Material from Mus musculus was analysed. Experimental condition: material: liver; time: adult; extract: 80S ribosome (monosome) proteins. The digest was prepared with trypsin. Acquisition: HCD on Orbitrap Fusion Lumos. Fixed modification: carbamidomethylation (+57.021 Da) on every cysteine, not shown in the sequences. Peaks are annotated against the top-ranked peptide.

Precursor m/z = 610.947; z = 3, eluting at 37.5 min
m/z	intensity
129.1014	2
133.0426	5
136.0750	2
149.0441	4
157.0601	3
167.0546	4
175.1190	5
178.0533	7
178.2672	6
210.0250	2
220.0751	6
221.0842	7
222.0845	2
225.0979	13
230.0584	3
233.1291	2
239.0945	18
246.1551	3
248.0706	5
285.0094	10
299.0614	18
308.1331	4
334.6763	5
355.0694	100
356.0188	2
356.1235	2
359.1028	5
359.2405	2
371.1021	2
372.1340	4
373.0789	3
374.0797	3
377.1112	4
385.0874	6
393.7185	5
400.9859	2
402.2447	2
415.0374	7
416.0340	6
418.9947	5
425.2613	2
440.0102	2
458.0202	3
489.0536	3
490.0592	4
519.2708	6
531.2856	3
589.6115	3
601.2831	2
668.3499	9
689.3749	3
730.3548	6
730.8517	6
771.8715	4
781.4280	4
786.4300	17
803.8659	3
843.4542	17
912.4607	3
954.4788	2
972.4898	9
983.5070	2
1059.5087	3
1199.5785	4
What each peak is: 175.1190 -> y1 | 402.2447 -> y3 | 531.2856 -> y4 | 668.3499 -> y5 | 334.6763 -> y5++ | 781.4280 -> y6 | 912.4607 -> y7 | 983.5070 -> y8 | 1199.5785 -> y10 | 730.3548 -> y12++ | 803.8659 -> y13++ | 225.0979 -> b2 | 372.1340 -> b3 | 771.8715 -> y13-CH4SO++ | 308.1331 -> b3-CH4SO | 589.6115 -> p-CH4SO+++ | 136.0750 -> imm Y | 730.8517 -> y12++ 13C
Putative peptide: SHM[+15.9949]PYTDAMIHEVQR (prob. 0.99)
Modifications: oxidation on M3; Monoisotopic mass: 1829.8189 Da; Intensity explained: 20%; Bonds covered: 10 of 14; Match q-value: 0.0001; Measured neutral mass: 1829.819 Da
Probably co-isolated: CSEGPGLCLAR (2+, m/z 610.28): 246.1551 -> y2 | 248.0706 -> b2 | 359.2405 -> y3 | 377.1112 -> b3 | 519.2708 -> y4 | 689.3749 -> y6 | 786.4300 -> y7 | 972.4898 -> y9